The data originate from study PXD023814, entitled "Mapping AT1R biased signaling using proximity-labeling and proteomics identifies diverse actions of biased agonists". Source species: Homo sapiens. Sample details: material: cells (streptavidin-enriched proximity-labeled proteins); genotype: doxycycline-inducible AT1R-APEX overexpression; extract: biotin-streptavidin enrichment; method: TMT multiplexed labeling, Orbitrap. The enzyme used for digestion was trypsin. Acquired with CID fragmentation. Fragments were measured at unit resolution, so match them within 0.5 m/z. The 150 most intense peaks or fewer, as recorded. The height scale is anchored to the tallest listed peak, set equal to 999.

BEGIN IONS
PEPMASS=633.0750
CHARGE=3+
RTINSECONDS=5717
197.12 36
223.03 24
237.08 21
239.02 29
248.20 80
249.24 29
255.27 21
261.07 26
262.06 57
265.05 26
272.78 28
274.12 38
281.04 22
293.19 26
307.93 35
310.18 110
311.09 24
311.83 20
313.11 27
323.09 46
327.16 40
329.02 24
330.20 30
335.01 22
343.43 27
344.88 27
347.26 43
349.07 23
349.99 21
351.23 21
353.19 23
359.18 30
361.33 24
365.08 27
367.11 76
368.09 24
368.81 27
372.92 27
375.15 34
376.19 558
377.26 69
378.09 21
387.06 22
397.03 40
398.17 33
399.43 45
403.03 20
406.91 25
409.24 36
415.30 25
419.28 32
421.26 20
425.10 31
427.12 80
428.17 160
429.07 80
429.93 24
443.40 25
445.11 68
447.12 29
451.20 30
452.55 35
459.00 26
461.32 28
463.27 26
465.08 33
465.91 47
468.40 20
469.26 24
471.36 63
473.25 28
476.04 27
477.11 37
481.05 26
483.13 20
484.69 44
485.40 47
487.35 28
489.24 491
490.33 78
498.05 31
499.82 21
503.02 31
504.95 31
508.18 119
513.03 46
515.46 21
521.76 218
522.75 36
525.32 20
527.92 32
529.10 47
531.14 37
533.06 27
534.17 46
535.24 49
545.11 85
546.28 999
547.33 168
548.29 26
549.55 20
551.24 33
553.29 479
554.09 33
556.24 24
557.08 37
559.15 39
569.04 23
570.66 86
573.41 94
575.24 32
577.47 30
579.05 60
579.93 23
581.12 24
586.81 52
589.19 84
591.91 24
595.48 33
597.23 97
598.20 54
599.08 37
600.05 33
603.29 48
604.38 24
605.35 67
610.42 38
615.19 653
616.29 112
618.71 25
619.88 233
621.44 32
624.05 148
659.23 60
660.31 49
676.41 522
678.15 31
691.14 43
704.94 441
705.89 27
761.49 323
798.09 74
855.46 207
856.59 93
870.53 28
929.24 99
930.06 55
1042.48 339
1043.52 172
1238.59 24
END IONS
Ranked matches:
  [TMT6plex]-VWLGIMLPVLGIK[TMT6plex]	0.99
Modifications: a TMT 6/10/11-plex tag on the N-terminus and a TMT 6/10/11-plex tag on K13
Molecular formula: C87[13C]8H159N17[15N]2O18S
Calculated monoisotopic mass: 1896.2040 Da
Mass error: -0.5 ppm
Intensity explained: 45%
Cleavages seen: 6 of 12
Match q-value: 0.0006
Source protein: Transmembrane protein 214 (TMEM214, Q6NUQ4)
Taxon: Homo sapiens
Interpreted peaks:
y1 376.19
y2 489.24
y3 546.28
y6 855.46
y6++ 428.17
b7 1042.48
b7++ 521.76
b8++ 570.66
b9 1238.59
b9++ 619.88
b10++ 676.41
b11++ 704.94
b12++ 761.49
y1 isotope 377.26
y2 isotope 490.33
y3 isotope 547.33
y6 isotope 856.59
b7 isotope 1043.52